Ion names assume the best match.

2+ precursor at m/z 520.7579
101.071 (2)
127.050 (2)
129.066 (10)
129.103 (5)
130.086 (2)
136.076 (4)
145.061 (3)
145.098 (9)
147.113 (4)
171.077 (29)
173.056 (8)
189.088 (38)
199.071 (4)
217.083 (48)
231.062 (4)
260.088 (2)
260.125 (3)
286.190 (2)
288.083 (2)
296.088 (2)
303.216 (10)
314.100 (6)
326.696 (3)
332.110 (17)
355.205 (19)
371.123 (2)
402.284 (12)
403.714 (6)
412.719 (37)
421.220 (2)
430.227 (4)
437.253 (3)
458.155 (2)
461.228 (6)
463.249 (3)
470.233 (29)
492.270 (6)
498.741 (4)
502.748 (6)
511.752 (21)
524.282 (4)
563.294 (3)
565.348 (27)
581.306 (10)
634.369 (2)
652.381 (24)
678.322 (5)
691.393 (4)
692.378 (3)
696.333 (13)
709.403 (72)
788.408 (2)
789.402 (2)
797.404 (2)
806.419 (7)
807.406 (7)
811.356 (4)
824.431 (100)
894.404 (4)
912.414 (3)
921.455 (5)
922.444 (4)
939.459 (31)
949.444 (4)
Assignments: y1 (147.113); y2 (303.216); y3 (402.284); y4 (565.348); y5 (652.381); y5++ (326.696); y6 (709.403); y6++ (355.205); y7 (824.431); y7++ (412.719); y8 (939.459); y8++ (470.233); b2 (217.083); b3 (332.110); b8 (894.404); y1-H2O (129.103); y1-NH3 (130.086); y2-NH3 (286.190); y5-H2O (634.369); y6-H2O (691.393); y6-NH3 (692.378); y7-H2O (806.419); y7-NH3 (807.406); y7-H2O++ (403.714); y8-H2O (921.455); y8-H2O++ (461.228); b2-H2O (199.071); b3-H2O (314.100); b4-H2O (371.123); b5-H2O (458.155); a2 (189.088); parent-H2O++ (511.752); int. GS-H2O (127.050); int. GS (145.061); int. DG (173.056); int. DD (231.062); int. DGS (260.088); int. DDG (288.083); Imm-Y (136.076)
Peptide matches:
1. TDDGSYVRK [99%]
PTMs: none | Molecular formula: C43H69N13O17 | Precursor error: +7.5 ppm | Backbone bonds with an ion: 8 of 8 | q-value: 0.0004 | Observed mass: 1039.501 Da

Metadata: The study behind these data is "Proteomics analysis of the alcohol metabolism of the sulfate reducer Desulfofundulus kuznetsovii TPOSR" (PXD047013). The origin of the sample is Desulfofundulus sp. TPOSR. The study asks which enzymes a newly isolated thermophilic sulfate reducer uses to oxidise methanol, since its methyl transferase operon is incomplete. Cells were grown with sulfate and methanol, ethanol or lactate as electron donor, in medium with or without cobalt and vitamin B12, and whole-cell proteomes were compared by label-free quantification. Experimental condition: strain: TPOSR (DSM 110707); genome: GCF_011393055.1; material: cells; time: mid-exponential phase. Enzyme: trypsin. Instrument = Orbitrap Exploris 480; fragmentation = HCD.